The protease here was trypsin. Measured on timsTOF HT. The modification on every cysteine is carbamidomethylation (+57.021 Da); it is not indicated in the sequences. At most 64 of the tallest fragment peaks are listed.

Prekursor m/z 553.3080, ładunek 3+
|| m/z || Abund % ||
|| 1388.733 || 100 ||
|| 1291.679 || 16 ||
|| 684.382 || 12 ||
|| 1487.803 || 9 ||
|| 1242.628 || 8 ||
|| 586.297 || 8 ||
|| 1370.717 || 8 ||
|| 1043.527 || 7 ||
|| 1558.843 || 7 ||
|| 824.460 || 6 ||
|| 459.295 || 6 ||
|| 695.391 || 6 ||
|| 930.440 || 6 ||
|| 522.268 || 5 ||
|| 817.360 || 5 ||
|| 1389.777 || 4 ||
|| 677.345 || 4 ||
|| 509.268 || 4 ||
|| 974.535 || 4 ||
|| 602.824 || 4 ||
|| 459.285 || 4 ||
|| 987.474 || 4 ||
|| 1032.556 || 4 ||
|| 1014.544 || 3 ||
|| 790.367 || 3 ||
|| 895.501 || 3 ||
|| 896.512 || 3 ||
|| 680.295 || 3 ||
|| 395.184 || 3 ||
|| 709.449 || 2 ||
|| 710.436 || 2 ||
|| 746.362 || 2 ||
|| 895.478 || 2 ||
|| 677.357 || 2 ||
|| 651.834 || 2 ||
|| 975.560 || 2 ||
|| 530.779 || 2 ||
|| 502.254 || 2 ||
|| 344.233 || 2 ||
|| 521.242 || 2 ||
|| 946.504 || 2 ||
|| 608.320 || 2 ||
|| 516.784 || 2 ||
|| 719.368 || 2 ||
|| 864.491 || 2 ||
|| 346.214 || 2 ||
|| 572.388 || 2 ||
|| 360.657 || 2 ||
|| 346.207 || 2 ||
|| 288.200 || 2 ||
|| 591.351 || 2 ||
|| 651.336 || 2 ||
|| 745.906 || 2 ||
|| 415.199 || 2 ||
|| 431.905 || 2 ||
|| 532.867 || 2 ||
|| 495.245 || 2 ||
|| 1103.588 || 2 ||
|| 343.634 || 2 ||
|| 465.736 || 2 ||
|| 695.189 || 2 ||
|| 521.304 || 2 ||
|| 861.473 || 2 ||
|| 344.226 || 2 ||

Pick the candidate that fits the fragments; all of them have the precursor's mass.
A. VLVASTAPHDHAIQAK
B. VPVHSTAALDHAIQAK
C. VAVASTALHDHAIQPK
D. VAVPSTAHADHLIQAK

It's D: VAVPSTAHADHLIQAK. Ion matches (b and y): 3 for A, 4 for B, 3 for C and 14 for D.

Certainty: high
What each peak is: 346.207 -> y3, 459.295 -> y4, 516.784 -> y9 2+, 572.388 -> y5, 602.824 -> y11 2+, 709.449 -> y6, 824.460 -> y7, 895.501 -> y8, 896.512 -> y8 isotope, 1014.544 -> y9-H2O, 1032.556 -> y9, 1103.588 -> y10, 1291.679 -> y12, 1370.717 -> y13-H2O, 1388.733 -> y13, 1487.803 -> y14, 1558.843 -> y15